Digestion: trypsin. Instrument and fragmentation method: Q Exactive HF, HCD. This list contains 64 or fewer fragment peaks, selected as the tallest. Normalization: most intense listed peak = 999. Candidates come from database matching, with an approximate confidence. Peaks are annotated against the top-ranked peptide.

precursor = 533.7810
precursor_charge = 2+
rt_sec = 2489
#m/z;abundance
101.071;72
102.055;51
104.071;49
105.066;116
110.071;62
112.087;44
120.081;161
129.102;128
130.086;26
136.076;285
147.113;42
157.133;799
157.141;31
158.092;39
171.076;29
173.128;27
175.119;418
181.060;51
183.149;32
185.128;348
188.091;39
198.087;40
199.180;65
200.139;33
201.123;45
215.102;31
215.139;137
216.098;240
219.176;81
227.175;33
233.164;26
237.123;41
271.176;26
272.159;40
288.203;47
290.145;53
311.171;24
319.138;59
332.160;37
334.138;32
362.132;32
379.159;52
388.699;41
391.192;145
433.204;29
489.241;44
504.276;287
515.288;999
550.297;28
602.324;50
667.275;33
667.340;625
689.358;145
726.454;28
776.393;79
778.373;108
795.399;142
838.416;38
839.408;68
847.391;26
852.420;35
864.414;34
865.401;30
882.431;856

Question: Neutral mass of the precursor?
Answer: Multiplying (m/z − 1.00728) by 2 gives a neutral mass of 1065.547 Da.

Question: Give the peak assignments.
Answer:
y1 +R: 175.12
y2 +D: 290.15
y3 +T: 391.19
y4 +L: 504.28
y5 +Y: 667.34
y6 +Q: 795.40
y7 +S: 882.43
b2 +AL: 185.13
b3 +S: 272.16
y1-NH3: 158.09
y6-NH3: 778.37
y7-H2O: 864.41
y7-NH3: 865.40
y7-NH3 2+: 433.20
a2: 157.13
internal LS-CO: 173.13
internal SQ-H2O: 198.09
internal LS: 201.12
internal LT: 215.14
internal SQ: 216.10
internal SQY: 379.16
imm(Q): 101.07
imm(R-NH3): 112.09
imm(Y): 136.08

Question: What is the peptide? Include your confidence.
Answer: ALSQYLTDR (99%)

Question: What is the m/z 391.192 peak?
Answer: The ion at m/z 391.192 is y3, corresponding to the last 3 residues (TDR), charge 1+.

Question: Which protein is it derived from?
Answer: Perforin-1 (PRF1, P14222), residues 363 to 371.

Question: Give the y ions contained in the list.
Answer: y1, y2, y3, y4, y5, y6 and y7.